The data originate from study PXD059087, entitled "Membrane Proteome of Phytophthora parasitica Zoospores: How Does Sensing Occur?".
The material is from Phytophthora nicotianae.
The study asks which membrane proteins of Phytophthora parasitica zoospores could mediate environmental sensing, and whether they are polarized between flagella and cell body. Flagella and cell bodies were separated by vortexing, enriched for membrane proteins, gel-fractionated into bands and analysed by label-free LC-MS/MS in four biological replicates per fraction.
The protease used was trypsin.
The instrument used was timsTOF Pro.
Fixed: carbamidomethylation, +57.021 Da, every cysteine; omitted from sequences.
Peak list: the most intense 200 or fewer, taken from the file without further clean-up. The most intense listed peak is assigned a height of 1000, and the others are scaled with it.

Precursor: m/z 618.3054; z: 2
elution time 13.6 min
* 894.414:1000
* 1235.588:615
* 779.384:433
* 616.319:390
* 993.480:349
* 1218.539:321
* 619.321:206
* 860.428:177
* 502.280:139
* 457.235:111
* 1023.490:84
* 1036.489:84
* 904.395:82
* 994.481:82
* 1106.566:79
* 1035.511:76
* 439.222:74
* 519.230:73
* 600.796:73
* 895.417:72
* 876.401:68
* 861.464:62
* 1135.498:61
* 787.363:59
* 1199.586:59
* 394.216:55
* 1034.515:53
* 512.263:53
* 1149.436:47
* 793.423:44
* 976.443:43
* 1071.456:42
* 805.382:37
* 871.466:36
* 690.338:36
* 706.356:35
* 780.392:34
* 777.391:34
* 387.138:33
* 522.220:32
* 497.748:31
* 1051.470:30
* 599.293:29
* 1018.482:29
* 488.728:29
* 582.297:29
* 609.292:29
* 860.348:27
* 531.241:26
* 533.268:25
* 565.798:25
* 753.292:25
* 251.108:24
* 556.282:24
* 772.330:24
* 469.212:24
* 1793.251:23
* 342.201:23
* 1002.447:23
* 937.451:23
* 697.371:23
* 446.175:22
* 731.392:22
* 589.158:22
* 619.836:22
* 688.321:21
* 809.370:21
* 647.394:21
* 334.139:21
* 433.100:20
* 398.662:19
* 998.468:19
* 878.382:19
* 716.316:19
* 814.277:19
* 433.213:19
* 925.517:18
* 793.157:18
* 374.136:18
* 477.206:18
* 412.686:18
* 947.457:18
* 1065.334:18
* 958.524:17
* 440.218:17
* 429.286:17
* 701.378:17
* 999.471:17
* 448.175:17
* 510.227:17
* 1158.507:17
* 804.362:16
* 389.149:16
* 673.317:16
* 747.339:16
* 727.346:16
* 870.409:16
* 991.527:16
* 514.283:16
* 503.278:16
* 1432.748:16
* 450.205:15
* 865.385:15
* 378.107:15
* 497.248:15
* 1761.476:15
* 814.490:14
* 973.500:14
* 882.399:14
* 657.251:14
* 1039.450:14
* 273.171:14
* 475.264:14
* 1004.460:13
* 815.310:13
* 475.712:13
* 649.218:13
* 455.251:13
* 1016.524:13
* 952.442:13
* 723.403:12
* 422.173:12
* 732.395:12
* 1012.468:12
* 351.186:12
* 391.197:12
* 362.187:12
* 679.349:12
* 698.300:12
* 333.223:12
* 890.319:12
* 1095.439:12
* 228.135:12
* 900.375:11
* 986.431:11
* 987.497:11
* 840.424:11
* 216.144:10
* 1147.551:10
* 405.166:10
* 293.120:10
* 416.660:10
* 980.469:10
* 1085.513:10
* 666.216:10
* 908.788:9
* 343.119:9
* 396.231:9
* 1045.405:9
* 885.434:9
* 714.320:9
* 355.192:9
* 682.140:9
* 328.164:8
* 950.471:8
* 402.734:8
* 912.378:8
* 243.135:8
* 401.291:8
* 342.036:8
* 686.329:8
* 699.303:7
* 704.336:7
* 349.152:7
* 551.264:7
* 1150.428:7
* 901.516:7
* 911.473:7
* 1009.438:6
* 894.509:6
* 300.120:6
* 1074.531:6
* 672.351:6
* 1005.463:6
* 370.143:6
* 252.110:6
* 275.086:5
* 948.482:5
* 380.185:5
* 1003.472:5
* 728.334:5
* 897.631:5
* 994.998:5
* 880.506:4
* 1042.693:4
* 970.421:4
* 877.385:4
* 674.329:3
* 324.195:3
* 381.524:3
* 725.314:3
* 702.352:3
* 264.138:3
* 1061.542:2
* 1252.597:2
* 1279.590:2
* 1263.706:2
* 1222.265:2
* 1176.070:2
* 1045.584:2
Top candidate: ELVDYNAQQR
Match confidence: 99%
Modified residues: none
Formula: C52H82N16O19
Calculated monoisotopic mass: 1234.5942 Da
Mass error: +1.6 ppm
Share of listed intensity explained: 41%
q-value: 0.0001
Ions assigned: b2 = 243.14, b3-H2O = 324.20, internal AQQ = 328.16, b3 = 342.20, internal YNA = 349.15, b4-H2O = 439.22, b4 = 457.24, y8-NH3(2+) = 488.73, y8(2+) = 497.25, y4 = 502.28, y5-NH3 = 599.29, precursor-H2O(2+) = 609.29, y5 = 616.32, b6-H2O = 716.32, y6 = 779.38, y6+i = 780.39, b7-H2O = 787.36, b7 = 805.38, y7-H2O = 876.40, y7-NH3 = 877.39, y7 = 894.41, y7+i = 895.42, y8-NH3 = 976.44, y8 = 993.48, y8+i = 994.48, y9 = 1106.57